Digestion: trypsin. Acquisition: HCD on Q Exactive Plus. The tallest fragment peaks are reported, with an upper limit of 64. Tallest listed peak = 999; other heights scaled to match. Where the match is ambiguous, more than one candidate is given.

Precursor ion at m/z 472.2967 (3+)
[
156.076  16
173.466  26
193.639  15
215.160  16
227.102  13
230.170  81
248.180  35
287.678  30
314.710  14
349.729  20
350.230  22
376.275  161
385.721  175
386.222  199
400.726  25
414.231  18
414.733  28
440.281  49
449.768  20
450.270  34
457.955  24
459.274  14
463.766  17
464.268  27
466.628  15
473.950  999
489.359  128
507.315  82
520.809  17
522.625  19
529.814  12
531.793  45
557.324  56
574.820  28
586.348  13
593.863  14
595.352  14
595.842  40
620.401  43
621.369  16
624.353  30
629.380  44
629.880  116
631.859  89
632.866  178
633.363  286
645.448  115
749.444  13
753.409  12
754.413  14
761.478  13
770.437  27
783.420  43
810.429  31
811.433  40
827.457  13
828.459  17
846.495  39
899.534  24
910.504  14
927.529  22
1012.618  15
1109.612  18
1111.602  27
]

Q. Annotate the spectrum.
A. y1 +K(+229.16) at 376.28 | y2 +I at 489.36 | y4 +GV at 645.45 | b1++ +(+229.16)-R at 193.64 | b5 at 770.44 | b5++ at 385.72 | b6 +G at 827.46 | b6++ at 414.23 | b7++ +V at 463.77 | b2-NH3 at 440.28 | b5-NH3 at 753.41 | b6-NH3 at 810.43 | whole tag at 230.17

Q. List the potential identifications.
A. (+229.16)-RAPTDGVIK(+229.16)
ID confidence: 0.99

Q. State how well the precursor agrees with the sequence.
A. The deviation from the calculated m/z of 472.2976 is -1.9 ppm.

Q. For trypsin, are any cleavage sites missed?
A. missed=1; after R1.

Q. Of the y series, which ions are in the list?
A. y1, y2 and y4.

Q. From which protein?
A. Aminopeptidase-like protein (CTHT_0065300, G0SG74, Chaetomium thermophilum), residues 323 to 331.